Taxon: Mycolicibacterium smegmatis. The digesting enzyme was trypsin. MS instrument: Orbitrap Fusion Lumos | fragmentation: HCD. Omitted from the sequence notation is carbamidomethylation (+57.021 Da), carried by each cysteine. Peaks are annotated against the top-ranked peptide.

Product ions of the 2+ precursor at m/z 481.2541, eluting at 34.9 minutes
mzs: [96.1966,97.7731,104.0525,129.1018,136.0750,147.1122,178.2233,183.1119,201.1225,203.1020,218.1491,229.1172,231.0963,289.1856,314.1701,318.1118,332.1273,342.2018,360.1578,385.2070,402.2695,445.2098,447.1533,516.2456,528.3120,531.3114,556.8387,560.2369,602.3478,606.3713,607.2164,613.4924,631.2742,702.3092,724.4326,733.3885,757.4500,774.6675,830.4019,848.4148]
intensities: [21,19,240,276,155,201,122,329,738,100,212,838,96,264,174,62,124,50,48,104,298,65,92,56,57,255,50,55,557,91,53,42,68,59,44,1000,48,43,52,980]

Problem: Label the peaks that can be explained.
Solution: y1 (147.1122), y2 (218.1491), y3 (289.1856), y4 (402.2695), y5 (531.3114), y6 (602.3478), y7 (733.3885), y8 (848.4148), b2 (229.1172), b3 (360.1578), b5 (560.2369), y1-H2O (129.1018), y8-H2O (830.4019), a2 (201.1225), internal-AEL (314.1701), internal-DMA (318.1118), internal-MAE (332.1273), internal-AELA (385.2070), internal-MAEL (445.2098), internal-DMAE (447.1533), imm M (104.0525)

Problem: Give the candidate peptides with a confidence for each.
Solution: IDMAELAAK (near certain, 99%)

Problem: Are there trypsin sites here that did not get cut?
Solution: None present.

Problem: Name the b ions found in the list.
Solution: b2, b3 and b5.

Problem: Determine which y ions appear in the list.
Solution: y1, y2, y3, y4, y5, y6, y7 and y8.